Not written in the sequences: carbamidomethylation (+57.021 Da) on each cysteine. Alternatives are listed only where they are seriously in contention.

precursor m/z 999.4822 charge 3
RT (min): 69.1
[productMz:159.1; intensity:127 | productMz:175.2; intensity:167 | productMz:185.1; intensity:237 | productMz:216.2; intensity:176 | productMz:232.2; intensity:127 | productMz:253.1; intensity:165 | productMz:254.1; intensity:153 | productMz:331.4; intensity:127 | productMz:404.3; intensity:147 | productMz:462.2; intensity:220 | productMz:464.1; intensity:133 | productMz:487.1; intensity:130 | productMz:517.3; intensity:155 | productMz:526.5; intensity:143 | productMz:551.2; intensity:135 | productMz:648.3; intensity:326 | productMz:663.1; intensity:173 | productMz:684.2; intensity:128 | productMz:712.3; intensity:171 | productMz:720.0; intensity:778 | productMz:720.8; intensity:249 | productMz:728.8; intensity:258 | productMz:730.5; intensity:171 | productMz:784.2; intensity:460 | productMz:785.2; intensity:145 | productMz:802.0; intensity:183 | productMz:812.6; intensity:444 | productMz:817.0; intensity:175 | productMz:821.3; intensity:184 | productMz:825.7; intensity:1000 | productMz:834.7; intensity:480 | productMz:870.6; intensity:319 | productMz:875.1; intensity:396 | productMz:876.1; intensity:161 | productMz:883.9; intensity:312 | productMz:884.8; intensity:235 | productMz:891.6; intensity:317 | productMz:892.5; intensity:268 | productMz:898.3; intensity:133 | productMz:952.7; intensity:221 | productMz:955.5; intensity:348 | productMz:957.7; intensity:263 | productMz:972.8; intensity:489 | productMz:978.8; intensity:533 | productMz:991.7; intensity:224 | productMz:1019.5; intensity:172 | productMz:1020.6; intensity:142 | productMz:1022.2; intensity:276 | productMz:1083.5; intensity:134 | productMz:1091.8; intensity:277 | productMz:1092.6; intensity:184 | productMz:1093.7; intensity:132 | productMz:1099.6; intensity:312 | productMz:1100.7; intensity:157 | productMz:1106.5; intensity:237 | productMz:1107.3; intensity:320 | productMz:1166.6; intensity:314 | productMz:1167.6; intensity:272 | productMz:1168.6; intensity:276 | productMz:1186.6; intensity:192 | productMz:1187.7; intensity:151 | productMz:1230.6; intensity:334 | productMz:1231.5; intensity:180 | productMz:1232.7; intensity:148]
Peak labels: b2 at 159.1 | y1 at 175.2 | y2 at 232.2 | y4 at 526.5 | y6 at 712.3 | b14++ at 720.0 | b15++ at 784.2 | b16-H2O++ at 825.7 | b16++ at 834.7 | b17-H2O++ at 875.1 | b17++ at 883.9 | y8 at 898.3 | b10 at 952.7 | y9 at 955.5 | b18++ at 957.7 | y10 at 1083.5 | b11 at 1099.6 | b11 M+1 at 1100.7 | b12-H2O at 1168.6 | b12 at 1186.6 | b12 M+1 at 1187.7 | y11 at 1230.6 | y11 M+1 at 1231.5
Proposed peptide: GTIDGRPVGVFSHDQTVFQGSVGEM(ox)FGR
Est. probability: 0.99
Precursor error: +0.0 ppm
Protein match: Propionyl-CoA carboxylase beta chain (MSMEG_6391, A0R616)
Location: 79-106
Taxon: Mycolicibacterium smegmatis
Neutral mass: 2995.425 Da
Residues whose order the peaks leave open: G1-T2, I3-V10, H13-D14, S21-V22, G23-E24, M25-F26

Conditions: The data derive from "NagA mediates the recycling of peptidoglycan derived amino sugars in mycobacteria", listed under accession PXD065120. The sample analysed here came from Mycolicibacterium smegmatis. Conditions of this sample: material: whole cells; medium: Middlebrook 7H9; time: mid-exponential phase (OD600 0.8); genotype: wild type. Digested with trypsin. Which instrument? Orbitrap Fusion. Expect fragment mass errors of up to 0.5 m/z.